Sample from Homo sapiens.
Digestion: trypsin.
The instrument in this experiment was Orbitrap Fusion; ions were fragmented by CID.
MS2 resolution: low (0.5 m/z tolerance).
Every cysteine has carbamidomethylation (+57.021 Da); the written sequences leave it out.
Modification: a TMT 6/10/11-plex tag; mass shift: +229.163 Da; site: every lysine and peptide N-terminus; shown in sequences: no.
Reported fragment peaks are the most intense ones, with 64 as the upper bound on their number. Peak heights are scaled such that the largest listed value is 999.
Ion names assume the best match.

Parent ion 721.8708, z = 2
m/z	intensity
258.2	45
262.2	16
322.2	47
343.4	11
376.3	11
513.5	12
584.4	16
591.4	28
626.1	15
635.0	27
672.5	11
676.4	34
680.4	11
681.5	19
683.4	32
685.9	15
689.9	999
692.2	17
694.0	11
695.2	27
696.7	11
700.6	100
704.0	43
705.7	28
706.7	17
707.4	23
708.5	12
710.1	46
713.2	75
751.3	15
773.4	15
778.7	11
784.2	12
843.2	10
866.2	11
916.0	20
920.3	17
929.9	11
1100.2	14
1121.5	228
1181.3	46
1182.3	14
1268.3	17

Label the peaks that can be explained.
322.2: y2+ +M[+15.9949]R
683.4: b5+
1121.5: b8+ +CYD

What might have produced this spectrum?
IGLAVCYDM[+15.9949]R
ID confidence: 0.99

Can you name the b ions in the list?
b5 and b8.

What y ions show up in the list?
y2.

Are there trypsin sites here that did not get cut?
There are none.

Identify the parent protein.
Deaminated glutathione amidase (NIT1, Q86X76), residues 198 to 207.